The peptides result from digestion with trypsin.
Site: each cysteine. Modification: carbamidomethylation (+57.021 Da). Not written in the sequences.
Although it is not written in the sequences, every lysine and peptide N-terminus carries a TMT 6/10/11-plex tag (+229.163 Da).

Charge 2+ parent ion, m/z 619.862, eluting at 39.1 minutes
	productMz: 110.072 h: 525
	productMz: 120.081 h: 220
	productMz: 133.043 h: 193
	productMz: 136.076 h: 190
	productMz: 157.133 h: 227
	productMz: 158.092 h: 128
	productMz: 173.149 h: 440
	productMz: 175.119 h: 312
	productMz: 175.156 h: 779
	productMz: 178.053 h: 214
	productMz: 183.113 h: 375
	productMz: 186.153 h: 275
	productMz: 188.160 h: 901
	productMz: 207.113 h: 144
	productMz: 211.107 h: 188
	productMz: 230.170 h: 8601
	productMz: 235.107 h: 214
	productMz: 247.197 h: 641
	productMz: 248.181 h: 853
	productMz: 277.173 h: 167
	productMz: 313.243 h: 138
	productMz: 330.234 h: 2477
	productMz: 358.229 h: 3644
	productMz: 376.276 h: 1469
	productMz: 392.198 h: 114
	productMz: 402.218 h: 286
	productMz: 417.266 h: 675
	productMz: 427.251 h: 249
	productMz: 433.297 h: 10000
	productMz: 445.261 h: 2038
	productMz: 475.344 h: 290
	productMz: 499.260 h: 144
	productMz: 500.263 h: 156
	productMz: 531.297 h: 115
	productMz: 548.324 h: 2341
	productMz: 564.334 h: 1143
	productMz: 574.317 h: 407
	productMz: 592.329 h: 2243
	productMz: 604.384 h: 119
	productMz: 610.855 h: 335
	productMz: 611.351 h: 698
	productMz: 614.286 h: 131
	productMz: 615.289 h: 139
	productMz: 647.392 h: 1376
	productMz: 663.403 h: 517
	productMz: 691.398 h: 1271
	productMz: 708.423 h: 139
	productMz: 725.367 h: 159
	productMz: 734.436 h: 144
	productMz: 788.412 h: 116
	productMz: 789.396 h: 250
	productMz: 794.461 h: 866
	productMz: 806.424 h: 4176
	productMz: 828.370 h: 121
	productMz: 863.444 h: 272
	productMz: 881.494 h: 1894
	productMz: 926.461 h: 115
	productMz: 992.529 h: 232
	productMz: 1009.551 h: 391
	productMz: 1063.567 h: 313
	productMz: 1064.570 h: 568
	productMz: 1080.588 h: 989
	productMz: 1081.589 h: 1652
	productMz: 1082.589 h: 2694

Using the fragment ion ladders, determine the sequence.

The precursor's neutral mass is 1237.709 Da, given m/z 619.862 and charge 2+.

y series, C-terminal residue first, counted from water plus a proton (19.018):
y1 376.276: +357.258 = K(+229.16)
y2 433.297: +57.021 = G
y3 548.324: +115.027 = D
y4 647.392: +99.068 = V
y5 794.461: +147.069 = F
y6 881.494: +87.033 = S
Subtracting the last y ion from MH+: 357.22 = Q with the terminal +229.16

In the b series, reading runs from the N-terminus and begins at a proton (1.007):
b1 358.229: +357.222 = Q with the terminal +229.16
b2 445.261: +87.032 = S
b3 592.329: +147.068 = F
b4 691.398: +99.069 = V
b5 806.424: +115.026 = D
b6 863.444: +57.020 = G
Taking water and the last b ion from MH+ leaves 357.26 = K(+229.16)

Match: QSFVDGK, calculated mass 1237.707 Da.

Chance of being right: 99%
Interpreted peaks:
- y1, 376.276
- y2, 433.297
- y3, 548.324
- y4, 647.392
- y5, 794.461
- y6, 881.494
- b1, 358.229
- b2, 445.261
- b3, 592.329
- b4, 691.398
- b5, 806.424
- b6, 863.444
- y3-NH3, 531.297
- b2-H2O, 427.251
- b3-H2O, 574.317
- b5-H2O, 788.412
- b5-NH3, 789.396
- a1, 330.234
- a2, 417.266
- a3, 564.334
- a4, 663.403
- p-H2O++, 610.855
- p-NH3++, 611.351
- int SF-CO, 207.113
- int SF, 235.107
- F immonium, 120.081
- tag ion, 230.170